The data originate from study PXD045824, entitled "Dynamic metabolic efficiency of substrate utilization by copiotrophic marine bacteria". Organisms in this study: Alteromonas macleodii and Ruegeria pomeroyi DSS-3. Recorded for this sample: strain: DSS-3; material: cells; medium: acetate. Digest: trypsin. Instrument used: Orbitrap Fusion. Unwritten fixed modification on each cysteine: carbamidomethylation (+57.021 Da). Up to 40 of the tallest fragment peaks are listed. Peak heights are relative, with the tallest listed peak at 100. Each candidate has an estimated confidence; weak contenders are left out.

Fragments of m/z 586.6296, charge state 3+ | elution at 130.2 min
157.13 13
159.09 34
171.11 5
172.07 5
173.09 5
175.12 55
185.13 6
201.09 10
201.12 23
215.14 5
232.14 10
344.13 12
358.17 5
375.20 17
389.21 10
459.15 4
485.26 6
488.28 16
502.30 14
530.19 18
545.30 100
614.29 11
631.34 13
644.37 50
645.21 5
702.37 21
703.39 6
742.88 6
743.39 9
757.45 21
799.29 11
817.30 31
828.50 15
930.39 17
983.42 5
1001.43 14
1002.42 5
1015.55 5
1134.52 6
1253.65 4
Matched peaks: 175.12 y1 +R, 375.20 y3 +AE, 488.28 y4 +L, 545.30 y5 +G, 644.37 y6 +V, 757.45 y7 +L, 828.50 y8 +A, 344.13 b3 +DPM, 459.15 b4 +D, 530.19 b5 +A, 645.21 b6 +D, 817.30 b8 +TA, 930.39 b9 +L, 1001.43 b10 +A, 358.17 y3-NH3, 799.29 b8-H2O, 983.42 b10-H2O, 157.13 AL-CO internal, 171.11 GL internal, 173.09 TA internal, 185.13 AL internal, 201.09 AE internal
Likeliest peptide: DPMDADTALALVGLAER
Confidence: 0.99
Formula: C74H124N20O27S | Calculated monoisotopic mass: 1756.8665 Da | Mass error: +0.2 ppm | Intensity explained: 69% | Cleavages seen: 12 of 16 | From protein: ABC transporter, ATP-binding protein (SPO1495, Q5LTB9) | Taxon: Ruegeria pomeroyi | Observed mass: 1756.867 Da